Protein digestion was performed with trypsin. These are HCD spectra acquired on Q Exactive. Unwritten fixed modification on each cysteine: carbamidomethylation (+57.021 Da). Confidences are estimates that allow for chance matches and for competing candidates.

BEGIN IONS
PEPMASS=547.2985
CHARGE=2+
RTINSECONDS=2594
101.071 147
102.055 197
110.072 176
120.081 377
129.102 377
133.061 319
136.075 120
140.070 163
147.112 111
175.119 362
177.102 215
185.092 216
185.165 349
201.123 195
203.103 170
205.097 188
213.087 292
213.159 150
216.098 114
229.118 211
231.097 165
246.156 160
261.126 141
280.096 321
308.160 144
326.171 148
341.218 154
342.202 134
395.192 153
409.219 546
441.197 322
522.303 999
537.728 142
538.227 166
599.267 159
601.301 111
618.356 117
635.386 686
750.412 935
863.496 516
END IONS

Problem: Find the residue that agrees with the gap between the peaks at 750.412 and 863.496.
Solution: A residue mass of 113.084, that of leucine or isoleucine (L/I), matches the observed gap of 113.084.

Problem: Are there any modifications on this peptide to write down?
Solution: Negative.

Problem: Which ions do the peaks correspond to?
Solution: 175.119: y1; 246.156: y2; 409.219: y3; 522.303: y4; 635.386: y5; 750.412: y6; 863.496: y7; 231.097: b2; 618.356: y5-NH3; 213.087: b2-H2O; 326.171: b3-H2O; 441.197: b4-H2O; 102.055: a1; 203.103: a2; 201.123: int(LD-CO); 229.118: int(LD); 342.202: int(LDI); 136.075: imm(Y)

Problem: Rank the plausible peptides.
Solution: ETLDILYAR, 99%

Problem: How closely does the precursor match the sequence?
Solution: The error is +0.8 ppm relative to the theoretical m/z of 547.2980.